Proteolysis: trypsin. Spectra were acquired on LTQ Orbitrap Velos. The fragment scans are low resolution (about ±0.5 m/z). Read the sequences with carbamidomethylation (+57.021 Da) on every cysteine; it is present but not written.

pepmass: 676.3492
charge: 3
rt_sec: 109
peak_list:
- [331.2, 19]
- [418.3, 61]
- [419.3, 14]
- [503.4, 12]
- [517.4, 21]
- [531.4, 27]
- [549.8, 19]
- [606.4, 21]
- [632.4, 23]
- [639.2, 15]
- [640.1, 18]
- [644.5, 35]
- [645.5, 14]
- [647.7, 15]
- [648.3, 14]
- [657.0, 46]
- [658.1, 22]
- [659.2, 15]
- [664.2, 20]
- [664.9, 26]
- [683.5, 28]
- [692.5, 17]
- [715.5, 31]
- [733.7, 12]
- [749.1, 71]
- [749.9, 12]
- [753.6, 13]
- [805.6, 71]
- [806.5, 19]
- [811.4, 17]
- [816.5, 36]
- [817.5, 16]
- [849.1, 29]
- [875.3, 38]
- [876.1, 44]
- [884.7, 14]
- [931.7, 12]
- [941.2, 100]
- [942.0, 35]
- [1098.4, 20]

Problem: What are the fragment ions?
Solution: 331.2 [y_3], 418.3 [y_4], 419.3 [y_4 iso1], 531.4 [y_5], 549.8 [b_10^2+], 606.4 [b_11^2+], 644.5 [y_6], 645.5 [y_6 iso1], 657.0 [b_12^2+], 683.5 [b_13-H2O^2+], 692.5 [b_13^2+], 715.5 [y_7], 749.1 [b_14^2+], 805.6 [b_15^2+], 811.4 [b_7], 816.5 [y_8], 817.5 [y_8 iso1], 849.1 [b_16^2+], 884.7 [b_17^2+], 941.2 [b_18^2+], 1098.4 [b_10]

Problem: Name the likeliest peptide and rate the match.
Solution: (pyro)-QHEFSQATGELTALLSAIK
Conf.: firm

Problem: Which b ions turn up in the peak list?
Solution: b7, b10, b11, b12, b13, b14, b15, b16, b17 and b18.

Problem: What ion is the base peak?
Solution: What appears at m/z 941.2 is b_18^2+, namely the first 18 residues (QHEFSQATGELTALLSAI), charge 2+.

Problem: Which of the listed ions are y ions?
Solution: y3, y4, y5, y6, y7 and y8.